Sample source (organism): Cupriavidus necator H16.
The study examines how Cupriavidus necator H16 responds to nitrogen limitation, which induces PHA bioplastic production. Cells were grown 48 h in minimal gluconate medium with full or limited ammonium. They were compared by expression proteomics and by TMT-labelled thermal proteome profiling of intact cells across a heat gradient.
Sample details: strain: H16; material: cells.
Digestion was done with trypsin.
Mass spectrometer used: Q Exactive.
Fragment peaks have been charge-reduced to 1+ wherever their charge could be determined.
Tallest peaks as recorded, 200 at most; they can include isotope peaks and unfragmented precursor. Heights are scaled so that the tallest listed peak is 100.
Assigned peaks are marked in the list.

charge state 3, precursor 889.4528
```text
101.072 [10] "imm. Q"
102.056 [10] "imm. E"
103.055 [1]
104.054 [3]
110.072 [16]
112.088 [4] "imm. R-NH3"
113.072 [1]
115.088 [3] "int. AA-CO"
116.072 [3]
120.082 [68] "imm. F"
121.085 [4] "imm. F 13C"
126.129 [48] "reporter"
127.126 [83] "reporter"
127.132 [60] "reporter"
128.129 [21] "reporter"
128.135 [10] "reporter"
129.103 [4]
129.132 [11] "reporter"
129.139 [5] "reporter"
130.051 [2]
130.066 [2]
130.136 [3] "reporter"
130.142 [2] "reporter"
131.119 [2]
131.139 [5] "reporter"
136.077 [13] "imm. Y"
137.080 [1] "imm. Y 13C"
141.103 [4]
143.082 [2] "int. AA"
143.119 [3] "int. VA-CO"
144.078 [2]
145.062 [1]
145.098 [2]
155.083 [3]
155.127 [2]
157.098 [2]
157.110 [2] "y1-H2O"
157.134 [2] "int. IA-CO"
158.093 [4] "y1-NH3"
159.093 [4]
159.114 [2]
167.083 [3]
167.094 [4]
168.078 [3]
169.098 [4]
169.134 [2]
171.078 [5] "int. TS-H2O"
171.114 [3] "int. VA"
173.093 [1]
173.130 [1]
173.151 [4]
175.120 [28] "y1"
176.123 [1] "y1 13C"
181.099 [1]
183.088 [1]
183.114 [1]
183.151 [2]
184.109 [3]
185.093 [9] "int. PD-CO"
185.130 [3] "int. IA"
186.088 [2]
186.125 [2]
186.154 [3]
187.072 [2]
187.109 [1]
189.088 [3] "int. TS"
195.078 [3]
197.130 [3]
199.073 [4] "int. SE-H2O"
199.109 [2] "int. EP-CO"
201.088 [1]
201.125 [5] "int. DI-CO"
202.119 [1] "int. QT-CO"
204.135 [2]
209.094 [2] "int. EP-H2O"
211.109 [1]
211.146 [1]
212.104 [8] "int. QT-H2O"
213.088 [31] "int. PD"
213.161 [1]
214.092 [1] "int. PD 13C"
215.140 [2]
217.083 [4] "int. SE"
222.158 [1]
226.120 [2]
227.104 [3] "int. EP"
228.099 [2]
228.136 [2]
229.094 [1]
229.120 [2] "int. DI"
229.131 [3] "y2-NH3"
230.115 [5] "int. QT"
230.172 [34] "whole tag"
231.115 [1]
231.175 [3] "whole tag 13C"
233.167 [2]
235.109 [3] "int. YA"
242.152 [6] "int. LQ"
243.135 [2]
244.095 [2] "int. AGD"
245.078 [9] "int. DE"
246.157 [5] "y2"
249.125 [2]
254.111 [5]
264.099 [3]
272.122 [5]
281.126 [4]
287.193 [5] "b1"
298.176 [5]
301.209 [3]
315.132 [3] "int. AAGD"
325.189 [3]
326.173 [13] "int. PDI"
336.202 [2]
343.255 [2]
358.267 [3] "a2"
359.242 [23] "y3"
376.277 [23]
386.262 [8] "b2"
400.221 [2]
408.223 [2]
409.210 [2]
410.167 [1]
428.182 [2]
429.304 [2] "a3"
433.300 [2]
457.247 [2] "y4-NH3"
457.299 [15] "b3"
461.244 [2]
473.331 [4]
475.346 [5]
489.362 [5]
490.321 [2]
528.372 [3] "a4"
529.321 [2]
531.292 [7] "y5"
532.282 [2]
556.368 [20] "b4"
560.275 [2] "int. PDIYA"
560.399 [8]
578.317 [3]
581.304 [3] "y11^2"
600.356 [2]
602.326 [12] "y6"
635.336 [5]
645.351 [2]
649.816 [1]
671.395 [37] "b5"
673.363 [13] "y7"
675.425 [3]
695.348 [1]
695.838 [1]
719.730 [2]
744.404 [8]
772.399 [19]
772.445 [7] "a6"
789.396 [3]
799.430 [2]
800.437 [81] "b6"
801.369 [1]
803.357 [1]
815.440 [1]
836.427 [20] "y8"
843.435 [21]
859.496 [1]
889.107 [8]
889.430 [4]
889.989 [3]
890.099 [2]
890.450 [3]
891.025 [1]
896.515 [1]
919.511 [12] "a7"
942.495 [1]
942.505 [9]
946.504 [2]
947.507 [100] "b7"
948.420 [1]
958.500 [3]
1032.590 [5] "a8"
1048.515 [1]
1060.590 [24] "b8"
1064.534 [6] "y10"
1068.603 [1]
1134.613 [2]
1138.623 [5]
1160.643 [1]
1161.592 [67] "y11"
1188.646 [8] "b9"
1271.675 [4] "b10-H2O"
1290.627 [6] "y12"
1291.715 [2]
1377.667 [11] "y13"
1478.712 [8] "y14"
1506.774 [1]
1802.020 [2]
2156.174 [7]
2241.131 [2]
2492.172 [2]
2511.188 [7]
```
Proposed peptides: {"[TMT6plex]-GVAVDEFLQTSEPDIYAAGDIAR": 0.99}
Modifications: a TMT 6/10/11-plex tag on the N-terminus | Error: -2.7 ppm | Bonds covered: 20 of 22 | Organism: Cupriavidus necator